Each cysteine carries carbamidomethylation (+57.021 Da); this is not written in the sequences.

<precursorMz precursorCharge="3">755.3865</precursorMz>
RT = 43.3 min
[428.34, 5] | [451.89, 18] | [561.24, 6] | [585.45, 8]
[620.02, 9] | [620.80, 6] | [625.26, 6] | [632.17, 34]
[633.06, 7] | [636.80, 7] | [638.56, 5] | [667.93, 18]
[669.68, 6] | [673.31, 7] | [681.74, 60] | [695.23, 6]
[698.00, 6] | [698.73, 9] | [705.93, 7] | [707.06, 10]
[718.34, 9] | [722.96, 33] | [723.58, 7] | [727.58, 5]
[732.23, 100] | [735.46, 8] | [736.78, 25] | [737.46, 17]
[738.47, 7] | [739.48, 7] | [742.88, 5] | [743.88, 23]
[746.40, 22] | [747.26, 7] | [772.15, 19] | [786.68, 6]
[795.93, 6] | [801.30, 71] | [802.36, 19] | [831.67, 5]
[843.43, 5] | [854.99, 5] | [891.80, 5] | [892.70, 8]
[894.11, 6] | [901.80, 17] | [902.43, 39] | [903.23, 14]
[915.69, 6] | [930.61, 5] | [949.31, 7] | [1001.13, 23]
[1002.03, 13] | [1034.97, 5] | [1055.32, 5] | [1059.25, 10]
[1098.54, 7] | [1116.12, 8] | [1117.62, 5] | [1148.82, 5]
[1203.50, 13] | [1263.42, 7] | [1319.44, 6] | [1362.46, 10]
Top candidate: WLKEYLDLSDVTPDELAEK - 90%
Elemental formula: C103H158N22O35
Precursor mass error: +5.2 ppm
Intensity explained: 45%
Cleavages seen: 6 of 18
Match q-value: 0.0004
Organism: Trichococcus patagoniensis
Order not shown by the fragments: W1-K3, E4-L8, S9-D10, P13-E18
Fragment ions: 428.34 (b3), 451.89 (y8++), 632.17 (b10++), 681.74 (b11++), 732.23 (b12++), 801.30 (y7), 802.36 (y7 13C), 902.43 (y8), 903.23 (y8 13C), 1059.25 (b18++), 1203.50 (y11), 1263.42 (b10), 1362.46 (b11)

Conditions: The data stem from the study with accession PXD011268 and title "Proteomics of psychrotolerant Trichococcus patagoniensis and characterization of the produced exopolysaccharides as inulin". Material from Trichococcus patagoniensis was analysed. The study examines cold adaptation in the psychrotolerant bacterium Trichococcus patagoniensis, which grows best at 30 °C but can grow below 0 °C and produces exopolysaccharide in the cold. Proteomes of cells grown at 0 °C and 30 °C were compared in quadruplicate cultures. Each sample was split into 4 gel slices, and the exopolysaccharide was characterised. The sample: strain: DSM 18806T; material: cells; treatment: growth at 30 °C; extract: French press lysate, in-gel tryptic digest; fraction: gel slice a. The proteins had been digested by trypsin. Instrument and fragmentation method: LTQ Orbitrap, CID. Fragments were measured at unit resolution, so match them within 0.5 m/z.